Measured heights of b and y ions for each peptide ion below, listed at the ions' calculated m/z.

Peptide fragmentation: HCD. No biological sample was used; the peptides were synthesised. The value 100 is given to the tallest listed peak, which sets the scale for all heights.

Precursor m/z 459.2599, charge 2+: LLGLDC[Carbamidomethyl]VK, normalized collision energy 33
- 147.11,16 y1
- 227.18,22 b2
- 246.18,4 y2
- 261.12,2 y4 2+
- 284.20,5 b3
- 402.72,3 y7 2+
- 406.21,10 y3
- 521.24,10 y4
- 634.32,6 y5
- 691.34,100 y6
- 804.43,23 y7

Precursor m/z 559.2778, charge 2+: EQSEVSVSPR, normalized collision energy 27
- 175.12,2 y1
- 258.11,17 b2
- 272.17,12 y2
- 322.69,1 y6 2+
- 345.14,3 b3
- 359.20,43 y3
- 387.21,1 y7 2+
- 430.73,2 y8 2+
- 458.27,16 y4
- 474.18,3 b4
- 494.76,2 y9 2+
- 545.30,100 y5
- 573.25,1 b5
- 644.37,51 y6
- 660.28,1 b6
- 759.35,1 b7
- 773.42,16 y7
- 860.45,67 y8

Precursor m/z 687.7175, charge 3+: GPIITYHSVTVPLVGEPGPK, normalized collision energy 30
- 147.11,6 y1
- 155.08,19 b2
- 244.17,7 y2
- 268.17,15 b3
- 301.19,2 y3
- 381.25,5 b4
- 398.24,52 y4
- 435.23,2 b8 2+
- 447.26,100 y9 2+
- 482.30,2 b5
- 484.76,2 b9 2+
- 496.79,3 y10 2+
- 527.28,5 y5
- 535.29,5 b10 2+
- 584.30,45 y6
- 584.82,2 b11 2+
- 633.35,2 b12 2+
- 683.37,64 y7
- 689.89,2 b13 2+
- 708.90,4 y14 2+
- 739.42,2 b14 2+
- 782.42,5 b7
- 796.46,24 y8
- 840.95,3 y16 2+
- 869.45,4 b8
- 893.51,89 y9
- 897.49,7 y17 2+
- 954.04,3 y18 2+
- 968.52,9 b9
- 1069.57,15 b10
- 1093.63,5 y11
- 1168.64,17 b11
- 1279.73,2 y13

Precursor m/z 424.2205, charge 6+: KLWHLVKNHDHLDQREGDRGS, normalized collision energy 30
- 106.05,8 y1
- 242.19,2 b2
- 283.17,5 b4 2+
- 319.17,5 y3
- 378.18,6 y10 3+
- 388.69,5 y7 2+
- 423.87,9 y11 3+
- 452.72,100 y8 2+
- 462.21,8 y12 3+
- 491.22,4 y5
- 507.90,12 y13 3+
- 510.23,54 y9 2+
- 545.91,9 y14 3+
- 565.32,4 b4
- 566.77,21 y10 2+
- 588.61,20 y15 3+
- 620.26,4 y6
- 621.63,7 y16 3+
- 635.30,11 y11 2+
- 659.33,5 y17 3+
- 692.81,6 y12 2+
- 761.34,4 y13 2+

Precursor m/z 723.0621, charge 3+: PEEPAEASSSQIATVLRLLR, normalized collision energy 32
- 175.12,5 y1
- 227.10,36 b2
- 288.20,1 y2
- 356.15,29 b3
- 401.29,1 y3
- 435.80,1 y7 2+
- 453.20,1 b4
- 471.32,1 y8 2+
- 524.24,1 b5
- 527.86,1 y9 2+
- 557.39,1 y4
- 591.89,1 y10 2+
- 635.40,2 y11 2+
- 653.28,1 b6
- 678.92,5 y12 2+
- 722.44,15 y13 2+
- 724.31,1 b7
- 757.95,24 y14 2+
- 822.48,13 y15 2+
- 857.99,13 y16 2+
- 870.59,1 y7
- 906.52,100 y17 2+
- 941.63,1 y8
- 971.04,23 y18 2+
- 1035.56,11 y19 2+
- 1054.71,1 y9
- 1113.47,1 b11
- 1269.80,1 y11

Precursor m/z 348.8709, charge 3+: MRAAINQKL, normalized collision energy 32
- 132.10,9 y1
- 144.58,1 b2 2+
- 180.10,3 b3 2+
- 215.62,1 b4 2+
- 260.20,20 y2
- 288.15,23 b2
- 359.19,37 b3
- 388.26,2 y3
- 430.22,100 b4
- 502.30,9 y4
- 543.31,9 b5
- 657.35,1 b6

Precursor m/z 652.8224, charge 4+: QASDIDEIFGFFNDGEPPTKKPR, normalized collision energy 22
- 200.10,5 b2
- 287.14,3 b3
- 402.16,3 b4
- 412.26,8 y7 2+
- 413.55,3 y11 3+
- 462.58,25 y12 3+
- 505.29,14 y9 2+
- 511.60,15 y13 3+
- 515.25,7 b5
- 530.61,16 y14 3+
- 562.81,22 y10 2+
- 579.63,57 y15 3+
- 617.32,7 y16 3+
- 619.83,72 y11 2+
- 630.27,4 b6
- 693.36,73 y12 2+
- 698.68,5 y18 3+
- 736.38,5 y19 3+
- 759.32,35 b7
- 766.90,29 y13 2+
- 774.72,5 y20 3+
- 795.41,100 y14 2+
- 803.73,11 y21 3+
- 823.51,2 y7
- 827.41,7 y22 3+
- 868.94,59 y15 2+
- 872.40,45 b8
- 925.48,4 y16 2+
- 1019.47,7 b9
- 1047.52,3 y18 2+
- 1076.49,18 b10
- 1223.56,12 b11

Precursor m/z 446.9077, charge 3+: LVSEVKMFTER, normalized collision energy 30
- 175.12,21 y1
- 213.16,18 b2
- 304.16,4 y2
- 405.21,10 y3
- 406.21,24 y6 2+
- 455.74,24 y7 2+
- 520.27,4 y8 2+
- 552.28,35 y4
- 563.78,100 y9 2+
- 613.32,24 y10 2+
- 683.32,81 y5
- 811.41,49 y6
- 910.48,18 y7
- 1039.52,4 y8